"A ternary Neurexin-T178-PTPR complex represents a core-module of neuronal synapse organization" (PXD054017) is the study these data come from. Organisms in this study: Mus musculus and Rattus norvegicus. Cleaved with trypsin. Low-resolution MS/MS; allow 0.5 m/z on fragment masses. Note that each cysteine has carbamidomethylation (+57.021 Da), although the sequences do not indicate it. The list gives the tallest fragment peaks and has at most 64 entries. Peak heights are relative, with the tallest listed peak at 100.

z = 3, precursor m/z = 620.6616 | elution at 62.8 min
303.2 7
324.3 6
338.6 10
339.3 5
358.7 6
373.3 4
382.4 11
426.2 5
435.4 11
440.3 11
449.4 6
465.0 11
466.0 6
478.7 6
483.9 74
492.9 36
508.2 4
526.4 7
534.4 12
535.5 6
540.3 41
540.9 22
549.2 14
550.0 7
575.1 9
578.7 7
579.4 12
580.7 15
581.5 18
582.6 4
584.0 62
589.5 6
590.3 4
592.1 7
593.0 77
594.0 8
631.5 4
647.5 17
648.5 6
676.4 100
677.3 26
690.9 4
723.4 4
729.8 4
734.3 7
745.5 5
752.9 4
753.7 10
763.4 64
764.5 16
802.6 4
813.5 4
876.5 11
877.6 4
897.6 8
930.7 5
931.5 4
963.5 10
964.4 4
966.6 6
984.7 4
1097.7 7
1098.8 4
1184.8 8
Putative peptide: (+27.99)-IRHVISYSLSPFEQR
Confidence: fair, 80%
Neutral mass: 1858.963 Da
Identified fragments:
676.4: y5
593.0: b10 2+
483.9: b8-H2O 2+
763.4: y6
584.0: b10-H2O 2+
492.9: b8 2+
677.3: y5 iso1
647.5: b5
764.5: y6 iso1
549.2: b9 2+
579.4: y4
534.4: b4
440.3: b7-H2O 2+
435.4: b3
876.5: y7
382.4: y6 2+
963.5: y8
1184.8: b10
897.6: b7
303.2: y2
1097.7: b9
324.3: b5 2+
648.5: b5 iso1
449.4: b7 2+
966.6: b8-H2O
984.7: b8
1098.8: b9 iso1
877.6: y7 iso1
964.4: y8 iso1